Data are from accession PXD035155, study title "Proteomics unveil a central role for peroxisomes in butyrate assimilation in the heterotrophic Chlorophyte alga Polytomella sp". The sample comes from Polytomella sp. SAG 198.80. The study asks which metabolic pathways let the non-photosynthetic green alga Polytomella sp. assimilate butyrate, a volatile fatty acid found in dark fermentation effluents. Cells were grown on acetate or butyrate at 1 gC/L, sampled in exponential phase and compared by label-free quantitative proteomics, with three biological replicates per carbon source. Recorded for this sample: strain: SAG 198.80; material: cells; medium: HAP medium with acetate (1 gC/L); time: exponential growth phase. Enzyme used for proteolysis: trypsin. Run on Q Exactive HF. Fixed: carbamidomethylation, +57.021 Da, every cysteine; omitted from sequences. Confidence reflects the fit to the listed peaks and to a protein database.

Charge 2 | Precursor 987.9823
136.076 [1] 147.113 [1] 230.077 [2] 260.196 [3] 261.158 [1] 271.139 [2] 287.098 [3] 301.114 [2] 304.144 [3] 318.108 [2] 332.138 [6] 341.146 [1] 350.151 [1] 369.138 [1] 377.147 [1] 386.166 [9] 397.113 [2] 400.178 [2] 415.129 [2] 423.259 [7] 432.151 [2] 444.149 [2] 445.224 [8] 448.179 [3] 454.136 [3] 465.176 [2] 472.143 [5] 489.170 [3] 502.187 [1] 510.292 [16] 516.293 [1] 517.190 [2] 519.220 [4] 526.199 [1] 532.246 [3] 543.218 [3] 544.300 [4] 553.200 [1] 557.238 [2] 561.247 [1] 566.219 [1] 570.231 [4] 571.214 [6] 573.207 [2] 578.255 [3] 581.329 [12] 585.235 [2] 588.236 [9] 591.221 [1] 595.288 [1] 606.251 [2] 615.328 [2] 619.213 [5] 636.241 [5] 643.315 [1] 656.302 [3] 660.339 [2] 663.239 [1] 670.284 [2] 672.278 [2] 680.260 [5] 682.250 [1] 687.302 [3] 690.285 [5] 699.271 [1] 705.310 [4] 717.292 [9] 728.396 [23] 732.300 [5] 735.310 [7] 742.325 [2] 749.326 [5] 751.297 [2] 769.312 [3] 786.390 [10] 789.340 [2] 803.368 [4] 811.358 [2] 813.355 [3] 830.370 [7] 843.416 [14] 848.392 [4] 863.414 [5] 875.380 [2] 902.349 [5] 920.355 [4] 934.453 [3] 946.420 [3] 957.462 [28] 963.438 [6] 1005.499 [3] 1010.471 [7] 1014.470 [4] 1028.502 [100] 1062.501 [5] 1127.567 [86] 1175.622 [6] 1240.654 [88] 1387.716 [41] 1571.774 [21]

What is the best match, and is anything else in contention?
1. VGNDW(ox)FLVANDFASYLK (90%)

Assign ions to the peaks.
136.076 = Y immonium; 147.113 = y1; 230.077 = internal ND; 260.196 = y2; 261.158 = internal FL; 271.139 = b3; 287.098 = internal GND; 301.114 = internal AND; 318.108 = internal DW(ox); 350.151 = internal W(ox)F; 369.138 = b4-NH3; 377.147 = internal NDF; 386.166 = b4; 400.178 = internal VAND; 423.259 = y3; 432.151 = internal NDW(ox); 448.179 = internal ANDF; 465.176 = internal DW(ox)F; 489.170 = internal GNDW(ox); 510.292 = y4; 570.231 = b5-H2O; 571.214 = b5-NH3; 581.329 = y5; 588.236 = b5; 717.292 = b6-H2O; 728.396 = y6; 735.310 = b6; 786.390 = y13-H2O^2; 830.370 = b7-H2O; 843.416 = y7; 848.392 = b7; 957.462 = y8; 1028.502 = y9; 1127.567 = y10; 1240.654 = y11; 1387.716 = y12; 1571.774 = y13-H2O

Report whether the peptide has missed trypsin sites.
No missed cleavages.